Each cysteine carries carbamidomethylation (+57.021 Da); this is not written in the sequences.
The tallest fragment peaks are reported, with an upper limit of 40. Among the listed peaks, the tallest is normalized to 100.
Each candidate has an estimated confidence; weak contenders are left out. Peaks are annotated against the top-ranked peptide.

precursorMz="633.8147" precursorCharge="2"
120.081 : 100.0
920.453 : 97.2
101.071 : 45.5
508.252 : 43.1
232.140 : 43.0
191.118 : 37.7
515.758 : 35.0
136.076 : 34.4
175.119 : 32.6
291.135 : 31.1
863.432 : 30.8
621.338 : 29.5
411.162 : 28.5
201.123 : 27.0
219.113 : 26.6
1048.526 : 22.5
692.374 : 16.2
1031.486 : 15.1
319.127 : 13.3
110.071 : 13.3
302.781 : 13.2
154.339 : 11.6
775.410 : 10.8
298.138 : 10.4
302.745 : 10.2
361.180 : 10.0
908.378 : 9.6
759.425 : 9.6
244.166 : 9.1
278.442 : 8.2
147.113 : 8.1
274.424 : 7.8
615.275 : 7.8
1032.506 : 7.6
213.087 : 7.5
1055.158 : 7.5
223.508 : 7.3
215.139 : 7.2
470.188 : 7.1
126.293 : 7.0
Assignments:
ion	m/z
immonium F	120.081
y9	920.453
immonium Q	101.071
y4	508.252
y2	232.140
a2	191.118
y10-H2O^2	515.758
y1	175.119
y8	863.432
y5	621.338
b2	219.113
y10	1048.526
y6	692.374
y10-NH3	1031.486
y3	361.180
Sequence: FAQGGNALFEGR
Estimated probability: 0.99
Mods: none | Chemical formula: C56H83N17O17 | Calculated monoisotopic mass: 1265.6153 Da | Precursor error: -0.3 ppm | Share of listed intensity explained: 65% | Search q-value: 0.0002

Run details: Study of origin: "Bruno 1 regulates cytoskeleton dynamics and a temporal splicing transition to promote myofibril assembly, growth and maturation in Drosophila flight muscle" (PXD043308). Species of origin: Drosophila melanogaster. Recorded for this sample: material: flight muscle. Proteins were proteolysed with trypsin. The fragmentation method was HCD, and the measurements were made on Q Exactive HF.